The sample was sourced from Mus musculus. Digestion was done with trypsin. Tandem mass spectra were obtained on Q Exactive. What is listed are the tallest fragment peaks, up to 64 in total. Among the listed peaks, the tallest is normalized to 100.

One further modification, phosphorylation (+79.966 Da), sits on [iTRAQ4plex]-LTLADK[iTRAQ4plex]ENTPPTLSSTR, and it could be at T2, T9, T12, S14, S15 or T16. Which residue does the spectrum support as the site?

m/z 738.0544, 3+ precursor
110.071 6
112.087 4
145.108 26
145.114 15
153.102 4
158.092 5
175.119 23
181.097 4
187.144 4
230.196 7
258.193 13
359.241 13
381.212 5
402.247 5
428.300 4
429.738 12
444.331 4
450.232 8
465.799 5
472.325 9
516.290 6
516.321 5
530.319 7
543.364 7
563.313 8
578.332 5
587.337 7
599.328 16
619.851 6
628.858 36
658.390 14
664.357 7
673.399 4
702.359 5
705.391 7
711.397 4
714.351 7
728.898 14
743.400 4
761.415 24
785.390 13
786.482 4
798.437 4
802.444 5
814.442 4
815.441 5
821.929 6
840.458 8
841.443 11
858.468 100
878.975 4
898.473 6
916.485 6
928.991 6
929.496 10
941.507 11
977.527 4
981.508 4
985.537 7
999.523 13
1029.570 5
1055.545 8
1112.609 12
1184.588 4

ion(s): y(8)++ at 429.738, y(7) at 761.415 and y(8) at 858.468 | fits: T9 | does not fit: T12. Checked against y(8)++ at 429.738, y(7) at 761.415 and y(8) at 858.468: T9 fits, no fit for S14. Placement on T9 fits y(8)++ at 429.738, y(7) at 761.415 and y(8) at 858.468; placement on S15 does not. The modification is on T9: [iTRAQ4plex]-LTLADK[iTRAQ4plex]ENT[Phospho]PPTLSSTR.

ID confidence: 99%
Matched peaks:
imm. R-NH3: 112.09
whole tag: 145.11
y(1)-NH3: 158.09
y(1): 175.12
a(1): 230.20
b(1): 258.19
b(2): 359.24
y(7)++: 381.21
internal K[iTRAQ4plex]E: 402.25
y(8)++: 429.74
a(3): 444.33
y(4): 450.23
b(6)++: 465.80
b(3): 472.33
internal K[iTRAQ4plex]EN: 516.29
b(7)++: 530.32
b(4): 543.36
y(5): 563.31
b(8)-H2O++: 578.33
b(8)++: 587.34
b(9)-H3PO4++: 628.86
b(5): 658.39
y(6): 664.36
prec-H3PO4+++: 705.39
y(12)-H3PO4++: 728.90
y(7)-H2O: 743.40
y(7): 761.42
y(14)-H3PO4++: 821.93
y(8)-H2O: 840.46
y(8)-NH3: 841.44
y(8): 858.47
b(14)-H2O++: 916.49
y(16)-H3PO4++: 928.99
y(16)-H3PO4++ isotope: 929.50
y(9)-H3PO4: 941.51
y(10)-H3PO4: 1055.55
y(11)-H3PO4: 1184.59